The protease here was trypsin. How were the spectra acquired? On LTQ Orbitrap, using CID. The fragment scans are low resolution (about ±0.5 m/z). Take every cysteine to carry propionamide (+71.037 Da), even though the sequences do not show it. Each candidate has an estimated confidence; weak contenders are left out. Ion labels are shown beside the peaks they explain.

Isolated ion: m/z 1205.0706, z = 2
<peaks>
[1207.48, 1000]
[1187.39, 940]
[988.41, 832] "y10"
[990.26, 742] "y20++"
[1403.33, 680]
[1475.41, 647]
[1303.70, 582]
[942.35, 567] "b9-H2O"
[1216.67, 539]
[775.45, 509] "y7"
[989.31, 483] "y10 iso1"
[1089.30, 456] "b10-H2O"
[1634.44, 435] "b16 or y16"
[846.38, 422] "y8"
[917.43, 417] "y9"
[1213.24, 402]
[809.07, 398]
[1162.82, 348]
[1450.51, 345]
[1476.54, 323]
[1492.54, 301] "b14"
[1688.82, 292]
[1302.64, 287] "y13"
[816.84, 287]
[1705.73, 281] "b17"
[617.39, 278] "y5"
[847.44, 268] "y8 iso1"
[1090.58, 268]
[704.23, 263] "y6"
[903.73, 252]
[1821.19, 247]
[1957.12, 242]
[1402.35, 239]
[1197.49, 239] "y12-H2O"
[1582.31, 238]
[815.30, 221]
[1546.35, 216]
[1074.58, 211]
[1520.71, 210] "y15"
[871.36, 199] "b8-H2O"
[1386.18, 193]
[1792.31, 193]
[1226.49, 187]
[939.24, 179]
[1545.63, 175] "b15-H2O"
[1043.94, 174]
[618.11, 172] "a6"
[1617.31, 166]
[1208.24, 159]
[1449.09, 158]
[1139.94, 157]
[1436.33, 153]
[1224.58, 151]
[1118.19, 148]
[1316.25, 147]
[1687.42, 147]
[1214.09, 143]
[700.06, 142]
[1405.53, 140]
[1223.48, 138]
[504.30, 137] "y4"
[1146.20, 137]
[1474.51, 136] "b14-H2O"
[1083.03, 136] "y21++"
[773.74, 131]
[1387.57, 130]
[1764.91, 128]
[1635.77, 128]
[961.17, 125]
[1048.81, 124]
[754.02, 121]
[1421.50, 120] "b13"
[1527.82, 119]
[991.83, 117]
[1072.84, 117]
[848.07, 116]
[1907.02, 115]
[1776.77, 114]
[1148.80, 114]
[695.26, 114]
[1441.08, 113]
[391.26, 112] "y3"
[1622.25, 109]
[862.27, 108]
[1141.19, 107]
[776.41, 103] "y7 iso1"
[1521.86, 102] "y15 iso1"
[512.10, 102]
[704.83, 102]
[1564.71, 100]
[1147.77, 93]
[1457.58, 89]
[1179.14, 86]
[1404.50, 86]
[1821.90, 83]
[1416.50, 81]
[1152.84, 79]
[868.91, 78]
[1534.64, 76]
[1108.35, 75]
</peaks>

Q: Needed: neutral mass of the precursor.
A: Applying (m/z − 1.00728) × 2 yields 2408.127 Da.

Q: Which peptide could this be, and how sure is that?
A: EDWGTGENAFSNIAAAASLLDEK
Confidence: 99%

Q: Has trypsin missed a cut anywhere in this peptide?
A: Zero.

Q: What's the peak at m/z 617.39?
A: The m/z 617.39 peak is y5, meaning the last 5 residues (LLDEK), charge 1+.

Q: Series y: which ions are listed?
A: y3, y4, y5, y6, y7, y8, y9, y10, y13, y15, y20 and y21.

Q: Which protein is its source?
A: Type 1 encapsulin shell protein (CPZ25_005460, A0A4P9C5Y2), residues 144 to 166.